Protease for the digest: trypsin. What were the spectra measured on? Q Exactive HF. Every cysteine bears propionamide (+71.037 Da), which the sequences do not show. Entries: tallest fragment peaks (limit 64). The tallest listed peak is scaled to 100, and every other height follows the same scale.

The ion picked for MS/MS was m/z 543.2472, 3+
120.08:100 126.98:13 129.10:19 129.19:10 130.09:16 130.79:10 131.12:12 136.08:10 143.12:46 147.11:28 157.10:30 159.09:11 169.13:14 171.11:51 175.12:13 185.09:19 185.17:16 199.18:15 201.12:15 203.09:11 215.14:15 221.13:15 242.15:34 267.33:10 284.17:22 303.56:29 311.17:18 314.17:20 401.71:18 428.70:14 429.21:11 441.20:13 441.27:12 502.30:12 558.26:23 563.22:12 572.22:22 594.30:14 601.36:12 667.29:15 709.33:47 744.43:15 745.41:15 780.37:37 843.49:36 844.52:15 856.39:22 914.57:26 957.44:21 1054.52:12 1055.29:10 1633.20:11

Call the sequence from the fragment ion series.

A neutral mass of 1626.720 Da follows from the precursor at m/z 543.2472 with charge 3+.

The y series is read from the C-terminus and starts from water plus a proton (19.018):
y1 147.11: +128.09 = K
y2 284.17: +137.06 = H
y4 594.30: +310.13 = a mass that would fit F + Y
y5 709.33: +115.03 = D
y6 856.39: +147.06 = F
y7 957.44: +101.05 = T
Remaining mass between the last y ion and MH+: 670.29 = a gap, not read here

Stepping through the b ions from the N-terminus, beginning from a proton (1.007):
b2 185.09: +184.08 = a mass that would fit P + S
b 572.22: +387.13 = a gap, not read here

b 572.22 plus y 957.44 differs from the neutral mass plus two protons by 99.07 = V

From these steps alone: <184.08><387.13>VTFD<310.13>HK.

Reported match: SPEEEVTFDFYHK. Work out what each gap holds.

184.08 Da is SP, whose residues add up to 184.085.
387.13 Da is EEE, whose residues add up to 387.128.
310.13 Da is FY, whose residues add up to 310.132.
The peptide's calculated mass is 1626.720 Da.

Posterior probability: 99%
What each peak is:
m/z 147.11: y1
m/z 284.17: y2
m/z 594.30: y4
m/z 709.33: y5
m/z 856.39: y6
m/z 428.70: y6++
m/z 957.44: y7
m/z 185.09: b2
m/z 572.22: b5
m/z 129.10: y1-H2O
m/z 130.09: y1-NH3
m/z 157.10: a2
m/z 563.22: DFYH internal
m/z 120.08: imm F
m/z 136.08: imm Y